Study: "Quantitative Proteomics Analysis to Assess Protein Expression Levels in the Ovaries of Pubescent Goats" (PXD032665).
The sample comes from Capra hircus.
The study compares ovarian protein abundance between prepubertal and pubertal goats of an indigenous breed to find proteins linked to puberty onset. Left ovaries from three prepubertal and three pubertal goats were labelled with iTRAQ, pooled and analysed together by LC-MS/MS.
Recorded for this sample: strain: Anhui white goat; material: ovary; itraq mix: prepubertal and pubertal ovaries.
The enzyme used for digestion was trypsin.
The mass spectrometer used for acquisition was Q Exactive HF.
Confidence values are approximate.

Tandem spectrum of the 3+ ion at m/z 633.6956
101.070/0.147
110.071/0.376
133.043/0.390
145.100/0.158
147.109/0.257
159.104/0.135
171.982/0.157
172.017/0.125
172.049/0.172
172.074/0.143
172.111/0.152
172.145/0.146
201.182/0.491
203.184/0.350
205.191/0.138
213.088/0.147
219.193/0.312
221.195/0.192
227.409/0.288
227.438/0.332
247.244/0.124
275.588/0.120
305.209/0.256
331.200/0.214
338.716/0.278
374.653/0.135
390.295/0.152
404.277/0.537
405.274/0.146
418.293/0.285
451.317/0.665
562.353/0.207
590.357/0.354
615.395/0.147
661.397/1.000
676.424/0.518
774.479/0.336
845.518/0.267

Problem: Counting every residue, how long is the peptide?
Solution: Length: 11 residues.

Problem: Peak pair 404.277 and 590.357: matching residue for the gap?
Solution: Measured gap 186.080 versus residue mass 186.079: a match to tryptophan (W).

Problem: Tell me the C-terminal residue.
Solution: Lysine, i.e. K.

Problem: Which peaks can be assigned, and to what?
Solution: 101.07 [immonium Q] | 133.04 [immonium C(cam)] | 305.21 [tag ion] | 338.72 [y3++] | 404.28 [b1] | 451.32 [y1] | 562.35 [y2-NH3] | 590.36 [b2] | 661.40 [b3] | 676.42 [y3] | 774.48 [b4] | 845.52 [b5]

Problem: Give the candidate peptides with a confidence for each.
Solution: (+304.21)-VWAIAC(+57.02)FAPQK(+304.21) - 99%

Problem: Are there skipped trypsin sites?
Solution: No.

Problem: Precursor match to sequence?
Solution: Calculated m/z: 633.6972; error: -2.5 ppm.